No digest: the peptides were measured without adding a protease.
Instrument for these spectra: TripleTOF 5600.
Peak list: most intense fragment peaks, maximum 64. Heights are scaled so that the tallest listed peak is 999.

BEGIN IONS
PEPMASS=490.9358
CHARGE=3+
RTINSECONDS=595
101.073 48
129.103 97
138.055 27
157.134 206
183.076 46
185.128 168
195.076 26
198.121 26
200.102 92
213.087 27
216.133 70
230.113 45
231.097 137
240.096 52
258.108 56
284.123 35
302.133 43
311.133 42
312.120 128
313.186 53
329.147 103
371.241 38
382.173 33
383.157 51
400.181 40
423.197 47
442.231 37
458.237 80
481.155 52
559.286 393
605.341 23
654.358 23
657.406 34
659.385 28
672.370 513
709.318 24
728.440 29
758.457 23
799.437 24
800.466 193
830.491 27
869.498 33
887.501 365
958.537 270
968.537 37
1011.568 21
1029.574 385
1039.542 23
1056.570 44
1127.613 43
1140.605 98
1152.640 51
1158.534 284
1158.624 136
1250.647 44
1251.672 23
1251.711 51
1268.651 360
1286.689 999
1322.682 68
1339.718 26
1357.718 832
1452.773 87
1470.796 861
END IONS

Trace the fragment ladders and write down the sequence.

The neutral mass calculated from the precursor m/z 490.9358 and charge 3+ is 1469.786 Da.

Take water plus a proton (19.018) as the start and read the y series from the C-terminus:
y2 231.097: +212.079 = tentatively D + P, order unknown
y3 302.133: +71.036 = A
y4 458.237: +156.104 = R
y5 559.286: +101.049 = T
y6 672.370: +113.084 = L/I
y7 800.466: +128.096 = K
y8 887.501: +87.035 = S
y9 958.537: +71.036 = A
y10 1029.574: +71.037 = A
y11 1158.624: +129.050 = E
y12 1286.689: +128.065 = Q
y13 1357.718: +71.029 = A
Last y ion to whole peptide (MH+): 113.07 = L/I

The b ladder begins at 1.007 (a proton) and is read from the N-terminus:
b2 185.128: +184.121 = tentatively A + L/I, order unknown
b3 313.186: +128.058 = Q
b4 442.231: +129.045 = E
b 799.437: +357.206 = a gap, left open

Together the steps give LAQEAASKLTRA[212.079], with each open stretch written as its mass. I and L are not distinguished.

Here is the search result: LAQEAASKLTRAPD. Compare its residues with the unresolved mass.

212.079 = PD (calculated 212.080)
Peptide mass: 1469.784 Da (calculated).

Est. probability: 99%
Interpreted peaks: 157.134: a2; 185.128: b2; 200.102: internal AQ; 213.087: y2-H2O; 216.133: internal SK; 230.113: internal AAS; 231.097: y2; 258.108: internal QE; 284.123: y3-H2O; 302.133: y3; 313.186: b3; 329.147: internal AQE; 371.241: internal LTR; 442.231: b4; 458.237: y4; 559.286: y5; 654.358: y6-H2O; 672.370: y6; 799.437: b8; 800.466: y7; 869.498: y8-H2O; 887.501: y8; 958.537: y9; 1011.568: y10-H2O; 1029.574: y10; 1140.605: y11-H2O; 1152.640: b11-NH3; 1158.624: y11; 1268.651: y12-H2O; 1286.689: y12; 1339.718: y13-H2O; 1357.718: y13; 1470.796: precursor